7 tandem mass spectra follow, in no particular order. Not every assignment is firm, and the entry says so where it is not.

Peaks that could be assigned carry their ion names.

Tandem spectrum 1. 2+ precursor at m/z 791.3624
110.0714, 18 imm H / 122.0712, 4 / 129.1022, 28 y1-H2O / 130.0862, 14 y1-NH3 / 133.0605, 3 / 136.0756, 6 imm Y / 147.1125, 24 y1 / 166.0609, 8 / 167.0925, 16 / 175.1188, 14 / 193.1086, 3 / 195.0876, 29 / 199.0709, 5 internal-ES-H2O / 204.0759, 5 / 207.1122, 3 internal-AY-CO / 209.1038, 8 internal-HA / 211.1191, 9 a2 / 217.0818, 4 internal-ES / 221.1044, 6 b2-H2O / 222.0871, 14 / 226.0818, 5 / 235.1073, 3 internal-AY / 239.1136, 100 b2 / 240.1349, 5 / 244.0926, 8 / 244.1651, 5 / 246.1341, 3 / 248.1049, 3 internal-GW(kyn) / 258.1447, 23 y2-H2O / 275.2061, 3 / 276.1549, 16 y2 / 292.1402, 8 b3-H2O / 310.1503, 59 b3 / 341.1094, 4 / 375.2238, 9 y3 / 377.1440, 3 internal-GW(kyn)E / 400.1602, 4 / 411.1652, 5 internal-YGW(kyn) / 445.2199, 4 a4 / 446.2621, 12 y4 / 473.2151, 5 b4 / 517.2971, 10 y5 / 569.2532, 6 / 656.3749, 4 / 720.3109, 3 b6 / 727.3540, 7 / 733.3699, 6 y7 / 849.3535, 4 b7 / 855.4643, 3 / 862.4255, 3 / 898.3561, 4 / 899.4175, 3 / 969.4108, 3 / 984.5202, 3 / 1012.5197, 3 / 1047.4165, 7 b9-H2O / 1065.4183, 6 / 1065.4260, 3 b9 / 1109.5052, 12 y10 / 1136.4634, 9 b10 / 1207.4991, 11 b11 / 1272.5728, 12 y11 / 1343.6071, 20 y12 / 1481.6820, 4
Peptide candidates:
1. THAYGW(kyn)ESEAAVEK	good

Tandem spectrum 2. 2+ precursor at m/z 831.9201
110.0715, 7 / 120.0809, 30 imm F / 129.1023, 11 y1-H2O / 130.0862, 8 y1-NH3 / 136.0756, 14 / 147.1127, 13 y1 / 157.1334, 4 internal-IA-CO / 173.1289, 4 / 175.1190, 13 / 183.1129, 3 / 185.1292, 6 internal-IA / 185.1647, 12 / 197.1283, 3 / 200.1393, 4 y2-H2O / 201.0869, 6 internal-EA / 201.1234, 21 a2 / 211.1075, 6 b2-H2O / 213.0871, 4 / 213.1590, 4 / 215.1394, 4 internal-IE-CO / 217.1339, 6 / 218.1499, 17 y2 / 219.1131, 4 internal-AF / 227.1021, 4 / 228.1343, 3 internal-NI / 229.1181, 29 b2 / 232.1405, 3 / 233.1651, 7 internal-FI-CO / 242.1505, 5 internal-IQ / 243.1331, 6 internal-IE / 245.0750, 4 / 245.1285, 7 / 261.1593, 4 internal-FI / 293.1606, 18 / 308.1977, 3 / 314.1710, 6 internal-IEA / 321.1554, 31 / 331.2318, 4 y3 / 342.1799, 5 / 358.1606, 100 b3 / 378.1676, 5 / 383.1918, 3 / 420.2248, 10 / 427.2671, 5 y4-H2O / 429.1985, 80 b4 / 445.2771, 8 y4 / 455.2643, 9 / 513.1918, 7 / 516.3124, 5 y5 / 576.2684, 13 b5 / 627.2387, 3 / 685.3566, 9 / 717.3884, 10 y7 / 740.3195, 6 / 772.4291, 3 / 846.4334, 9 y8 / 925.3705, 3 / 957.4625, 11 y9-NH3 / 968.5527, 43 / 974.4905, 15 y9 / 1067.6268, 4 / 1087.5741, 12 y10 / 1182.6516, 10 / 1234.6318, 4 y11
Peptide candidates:
1. (fo)-SIEAFIQESNANIAK	good

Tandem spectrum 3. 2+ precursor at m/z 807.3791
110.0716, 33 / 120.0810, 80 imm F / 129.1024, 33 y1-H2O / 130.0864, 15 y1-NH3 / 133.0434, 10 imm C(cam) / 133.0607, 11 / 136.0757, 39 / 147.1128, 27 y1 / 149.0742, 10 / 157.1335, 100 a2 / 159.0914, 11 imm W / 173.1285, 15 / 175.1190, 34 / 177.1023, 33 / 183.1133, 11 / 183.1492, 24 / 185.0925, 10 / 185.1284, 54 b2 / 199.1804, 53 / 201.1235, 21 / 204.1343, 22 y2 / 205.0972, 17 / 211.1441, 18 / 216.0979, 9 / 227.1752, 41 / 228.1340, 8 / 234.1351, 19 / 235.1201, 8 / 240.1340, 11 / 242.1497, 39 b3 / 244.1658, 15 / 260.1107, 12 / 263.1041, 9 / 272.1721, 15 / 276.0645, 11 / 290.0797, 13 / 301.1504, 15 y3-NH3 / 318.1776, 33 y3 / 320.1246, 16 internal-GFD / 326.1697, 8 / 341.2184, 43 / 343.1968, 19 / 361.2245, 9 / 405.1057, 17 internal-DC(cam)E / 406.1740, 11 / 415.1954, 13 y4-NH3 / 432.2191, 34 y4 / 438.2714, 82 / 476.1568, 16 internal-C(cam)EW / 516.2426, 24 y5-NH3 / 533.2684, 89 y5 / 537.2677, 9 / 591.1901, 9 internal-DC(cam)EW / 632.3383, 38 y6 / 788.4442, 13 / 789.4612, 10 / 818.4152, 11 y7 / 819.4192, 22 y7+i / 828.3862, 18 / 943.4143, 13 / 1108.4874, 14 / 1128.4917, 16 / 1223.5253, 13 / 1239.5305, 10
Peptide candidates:
1. ALGFDC(cam)EWVTNNGK isolated at M+3	good

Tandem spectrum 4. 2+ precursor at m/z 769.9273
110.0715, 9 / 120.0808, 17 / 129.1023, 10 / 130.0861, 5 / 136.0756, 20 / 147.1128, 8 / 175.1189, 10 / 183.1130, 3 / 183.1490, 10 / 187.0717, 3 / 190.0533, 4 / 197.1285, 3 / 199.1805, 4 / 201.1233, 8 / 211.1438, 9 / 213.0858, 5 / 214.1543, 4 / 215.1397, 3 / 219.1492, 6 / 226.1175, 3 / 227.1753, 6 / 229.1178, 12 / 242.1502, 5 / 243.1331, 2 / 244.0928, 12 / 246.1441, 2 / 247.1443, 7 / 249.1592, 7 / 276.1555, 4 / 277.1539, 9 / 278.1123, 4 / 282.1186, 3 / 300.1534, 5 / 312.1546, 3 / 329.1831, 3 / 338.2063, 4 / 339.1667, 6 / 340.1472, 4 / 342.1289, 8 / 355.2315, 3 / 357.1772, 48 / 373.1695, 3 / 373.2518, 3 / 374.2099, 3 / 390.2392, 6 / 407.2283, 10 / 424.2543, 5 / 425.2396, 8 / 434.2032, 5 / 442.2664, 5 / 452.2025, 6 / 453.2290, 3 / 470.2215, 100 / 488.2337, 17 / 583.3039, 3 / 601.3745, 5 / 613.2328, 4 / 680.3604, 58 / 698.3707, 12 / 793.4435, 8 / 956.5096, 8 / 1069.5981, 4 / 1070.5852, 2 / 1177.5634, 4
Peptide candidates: unidentified

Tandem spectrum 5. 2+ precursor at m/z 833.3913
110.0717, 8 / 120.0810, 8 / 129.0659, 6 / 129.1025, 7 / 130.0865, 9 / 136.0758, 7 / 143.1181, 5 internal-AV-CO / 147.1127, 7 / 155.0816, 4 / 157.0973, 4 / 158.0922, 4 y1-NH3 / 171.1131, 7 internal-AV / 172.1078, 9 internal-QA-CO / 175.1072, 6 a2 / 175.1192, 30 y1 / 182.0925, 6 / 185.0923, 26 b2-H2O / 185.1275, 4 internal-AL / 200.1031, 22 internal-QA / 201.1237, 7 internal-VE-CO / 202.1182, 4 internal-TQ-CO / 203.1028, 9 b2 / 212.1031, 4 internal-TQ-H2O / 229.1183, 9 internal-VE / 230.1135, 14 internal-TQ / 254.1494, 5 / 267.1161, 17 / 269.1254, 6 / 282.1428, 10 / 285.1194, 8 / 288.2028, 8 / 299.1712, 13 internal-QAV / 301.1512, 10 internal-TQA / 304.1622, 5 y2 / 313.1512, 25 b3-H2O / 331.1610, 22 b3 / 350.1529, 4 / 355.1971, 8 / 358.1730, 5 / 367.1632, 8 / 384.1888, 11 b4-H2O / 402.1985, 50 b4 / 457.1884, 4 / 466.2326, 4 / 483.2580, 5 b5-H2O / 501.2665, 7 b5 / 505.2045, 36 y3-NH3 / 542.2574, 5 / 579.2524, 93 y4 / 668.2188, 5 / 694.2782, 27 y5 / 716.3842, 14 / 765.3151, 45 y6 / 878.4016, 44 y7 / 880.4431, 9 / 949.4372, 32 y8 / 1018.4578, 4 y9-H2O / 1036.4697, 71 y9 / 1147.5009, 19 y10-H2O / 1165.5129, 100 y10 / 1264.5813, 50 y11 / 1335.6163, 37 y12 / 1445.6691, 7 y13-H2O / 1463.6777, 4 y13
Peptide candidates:
1. TTQAVESALADGW(diox)ER	good

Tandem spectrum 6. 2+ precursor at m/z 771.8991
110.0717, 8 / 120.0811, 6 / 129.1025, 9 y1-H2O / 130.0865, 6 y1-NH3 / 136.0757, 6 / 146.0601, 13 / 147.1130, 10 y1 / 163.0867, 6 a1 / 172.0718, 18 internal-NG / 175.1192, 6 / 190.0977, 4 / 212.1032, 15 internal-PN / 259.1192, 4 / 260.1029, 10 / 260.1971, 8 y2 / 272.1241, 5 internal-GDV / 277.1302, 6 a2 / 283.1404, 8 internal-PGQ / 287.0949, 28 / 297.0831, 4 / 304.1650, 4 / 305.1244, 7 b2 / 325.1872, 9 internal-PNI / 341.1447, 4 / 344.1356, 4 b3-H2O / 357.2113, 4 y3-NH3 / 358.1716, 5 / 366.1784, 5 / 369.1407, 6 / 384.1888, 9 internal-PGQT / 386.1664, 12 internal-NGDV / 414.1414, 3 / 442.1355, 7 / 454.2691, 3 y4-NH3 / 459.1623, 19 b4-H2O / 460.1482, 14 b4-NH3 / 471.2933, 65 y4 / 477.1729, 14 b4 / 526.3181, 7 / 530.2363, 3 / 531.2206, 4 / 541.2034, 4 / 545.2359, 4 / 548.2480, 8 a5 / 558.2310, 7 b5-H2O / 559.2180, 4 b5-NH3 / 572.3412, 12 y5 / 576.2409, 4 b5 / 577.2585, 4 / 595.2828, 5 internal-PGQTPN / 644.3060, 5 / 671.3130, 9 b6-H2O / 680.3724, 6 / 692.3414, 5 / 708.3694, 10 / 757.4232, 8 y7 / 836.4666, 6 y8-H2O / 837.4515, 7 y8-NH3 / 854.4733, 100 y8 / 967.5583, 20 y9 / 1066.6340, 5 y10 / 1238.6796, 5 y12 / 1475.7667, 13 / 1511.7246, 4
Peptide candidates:
1. W(kyn)NGDVLPGQTPNIK	good

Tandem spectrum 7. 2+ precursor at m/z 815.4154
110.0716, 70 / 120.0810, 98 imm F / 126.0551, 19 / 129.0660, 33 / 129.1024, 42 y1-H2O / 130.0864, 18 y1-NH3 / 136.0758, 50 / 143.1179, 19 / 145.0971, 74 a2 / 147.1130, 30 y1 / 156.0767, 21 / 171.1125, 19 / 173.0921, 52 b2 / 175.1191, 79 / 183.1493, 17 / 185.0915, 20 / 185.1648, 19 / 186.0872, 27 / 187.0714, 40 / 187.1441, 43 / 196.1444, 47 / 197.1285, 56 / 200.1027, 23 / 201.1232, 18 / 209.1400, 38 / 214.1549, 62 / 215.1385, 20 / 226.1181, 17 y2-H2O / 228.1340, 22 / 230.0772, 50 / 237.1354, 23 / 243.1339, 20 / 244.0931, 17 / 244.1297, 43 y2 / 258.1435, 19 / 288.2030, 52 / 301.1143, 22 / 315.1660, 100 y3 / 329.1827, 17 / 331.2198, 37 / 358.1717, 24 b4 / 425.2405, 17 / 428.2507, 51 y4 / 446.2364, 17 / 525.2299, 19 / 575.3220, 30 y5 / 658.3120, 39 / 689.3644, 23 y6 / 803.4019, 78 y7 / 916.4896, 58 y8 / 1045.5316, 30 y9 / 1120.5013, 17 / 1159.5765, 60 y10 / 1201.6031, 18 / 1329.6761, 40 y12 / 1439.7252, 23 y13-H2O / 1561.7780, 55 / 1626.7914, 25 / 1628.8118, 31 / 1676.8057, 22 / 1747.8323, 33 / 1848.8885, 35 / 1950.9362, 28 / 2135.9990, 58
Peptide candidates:
1. TAQGLNELNNFLAD(-h2o)K	good

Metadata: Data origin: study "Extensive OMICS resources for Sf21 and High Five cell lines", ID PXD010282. Organisms in this study: Spodoptera frugiperda and Trichoplusia ni. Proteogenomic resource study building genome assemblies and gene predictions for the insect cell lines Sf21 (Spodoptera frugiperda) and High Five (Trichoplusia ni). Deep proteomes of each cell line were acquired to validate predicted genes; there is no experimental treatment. enzyme=trypsin. These are deconvoluted peaks, so an ion of higher charge, the precursor included, can appear at its 1+ m/z.